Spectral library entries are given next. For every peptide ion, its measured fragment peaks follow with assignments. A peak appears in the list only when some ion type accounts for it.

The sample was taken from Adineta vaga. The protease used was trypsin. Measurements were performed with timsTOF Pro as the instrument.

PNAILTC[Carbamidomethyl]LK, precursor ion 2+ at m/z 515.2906
212.104:0.20 = b2+
260.196:0.06 = y2+
262.086:0.04 = internal-TC[Carbamidomethyl]
283.139:0.11 = b3+
299.174:0.08 = internal-NAI
357.162:0.07 = internal-LTC[Carbamidomethyl]-H2O
375.172:0.06 = internal-LTC[Carbamidomethyl]
379.200:0.06 = b4-NH3+
396.225:0.13 = b4+
420.232:0.25 = y3+
509.311:0.09 = b5+
521.274:0.48 = y4+
634.361:1.00 = y5+
747.443:0.44 = y6+
818.479:0.67 = y7+
915.494:0.09 = y8-NH3+
932.521:0.65 = y8+
Estimated confidence: high, 99%